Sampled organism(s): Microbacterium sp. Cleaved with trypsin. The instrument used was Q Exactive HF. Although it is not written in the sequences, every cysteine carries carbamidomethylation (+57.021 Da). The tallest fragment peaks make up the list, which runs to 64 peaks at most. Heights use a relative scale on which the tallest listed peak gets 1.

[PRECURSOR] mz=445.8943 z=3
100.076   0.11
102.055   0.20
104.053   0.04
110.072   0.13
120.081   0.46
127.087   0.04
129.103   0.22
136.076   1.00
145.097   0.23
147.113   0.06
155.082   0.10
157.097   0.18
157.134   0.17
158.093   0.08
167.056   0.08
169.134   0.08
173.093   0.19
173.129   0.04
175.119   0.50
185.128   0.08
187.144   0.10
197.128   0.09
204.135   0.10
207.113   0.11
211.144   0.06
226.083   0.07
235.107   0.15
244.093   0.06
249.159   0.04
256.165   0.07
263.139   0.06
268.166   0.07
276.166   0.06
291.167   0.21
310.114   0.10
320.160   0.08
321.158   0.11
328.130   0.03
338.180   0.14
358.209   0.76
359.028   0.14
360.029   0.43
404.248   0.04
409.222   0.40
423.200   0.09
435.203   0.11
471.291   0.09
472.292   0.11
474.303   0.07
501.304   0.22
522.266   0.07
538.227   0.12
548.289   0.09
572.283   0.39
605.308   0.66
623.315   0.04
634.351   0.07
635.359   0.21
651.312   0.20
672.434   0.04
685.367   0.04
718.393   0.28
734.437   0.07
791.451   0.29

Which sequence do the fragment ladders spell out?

The neutral mass calculated from the precursor m/z 445.8943 and charge 3+ is 1334.661 Da.

y ladder from the C-terminus, baseline water + proton = 19.018:
y1 175.119: +156.101 = R
y2 338.180: +163.061 = Y
y3 409.222: +71.042 = A
y4 572.283: +163.061 = Y
y5 685.367: +113.084 = L/I
MH+ - last y ion: 650.30 = unidentified residues

b ions, from the N-terminus, starting at a proton (1.007):
b ion 423.200: +422.193 = unidentified residues
b ion 522.266: +99.066 = V
b ion 651.312: +129.046 = E

Combined: <422.193>VELYAYR. These steps give only the mass of each gap. L = Leu or Ile.

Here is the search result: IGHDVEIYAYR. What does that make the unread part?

IGHD weighs 422.191, for the gap of 422.193.
Total: 1334.662 Da calculated, 1334.661 Da from the precursor.

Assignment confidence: 99%
Annotated peaks: 102.055 immonium E; 110.072 immonium H; 136.076 immonium Y; 158.093 y1-NH3; 175.119 y1; 310.114 internal-GHD; 321.158 y2-NH3; 338.180 y2; 409.222 y3; 423.200 b4; 522.266 b5; 572.283 y4; 623.315 a6; 651.312 b6; 685.367 y5